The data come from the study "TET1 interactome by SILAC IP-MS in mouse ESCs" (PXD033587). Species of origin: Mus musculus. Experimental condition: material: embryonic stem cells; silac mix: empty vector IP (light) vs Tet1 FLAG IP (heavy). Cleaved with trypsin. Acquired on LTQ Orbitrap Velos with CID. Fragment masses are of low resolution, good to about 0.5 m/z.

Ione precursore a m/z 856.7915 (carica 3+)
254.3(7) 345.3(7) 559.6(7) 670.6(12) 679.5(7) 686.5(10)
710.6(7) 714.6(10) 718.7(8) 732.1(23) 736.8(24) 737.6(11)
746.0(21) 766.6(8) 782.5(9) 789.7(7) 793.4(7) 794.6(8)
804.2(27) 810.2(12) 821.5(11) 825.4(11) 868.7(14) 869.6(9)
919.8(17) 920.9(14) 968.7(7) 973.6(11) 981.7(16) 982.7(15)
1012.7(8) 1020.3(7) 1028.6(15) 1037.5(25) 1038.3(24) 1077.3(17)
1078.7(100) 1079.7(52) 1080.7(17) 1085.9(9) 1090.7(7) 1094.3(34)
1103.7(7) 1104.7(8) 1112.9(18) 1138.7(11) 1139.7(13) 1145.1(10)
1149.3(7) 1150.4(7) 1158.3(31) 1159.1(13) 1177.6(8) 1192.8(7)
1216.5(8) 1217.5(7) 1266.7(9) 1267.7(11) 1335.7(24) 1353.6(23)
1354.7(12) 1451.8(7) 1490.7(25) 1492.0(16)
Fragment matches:
254.3: y2 +VK[Label:13C(6)15N(2)]
710.6: y6
981.7: y9 +LSA
1078.7: y10 +P
919.8: y16 2+
1012.7: y18 2+ +AD
1077.3: y19 2+ +E
718.7: y19 3+
1112.9: y20 2+ +A
1192.8: y21 2+ +C[Carbamidomethyl]
345.3: b3 +ALC[Carbamidomethyl]
1138.7: b10
1266.7: b11 +Q
1353.6: b12 +S
1490.7: b13 +H
746.0: b13 2+
794.6: b14 2+ +P
973.6: b18 2+
1037.5: b19 2+ +Q
1094.3: b20 2+ +I
1158.3: b21 2+ +Q
1103.7: y20-H2O 2+
1335.7: b12-H2O
1028.6: b19-H2O 2+
1149.3: b21-H2O 2+
1079.7: y10 13C
1354.7: b12 13C
First choice: ALC[Carbamidomethyl]AEADR[Label:13C(6)15N(4)]LQQSHPLSASQIQVK[Label:13C(6)15N(2)] 99%
Molecular formula: C95[13C]12H180N28[15N]6O36S | Calculated mass: 2567.3245 Da | Mass error: +11.0 ppm | Explained intensity: 55% | Cleavages seen: 15 of 22 | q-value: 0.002 | Protein: Spectrin alpha chain, non-erythrocytic 1 (Sptan1, P16546) | Residues: 313-335 | Protein's organism: Mus musculus | Neutral mass: 2567.353 Da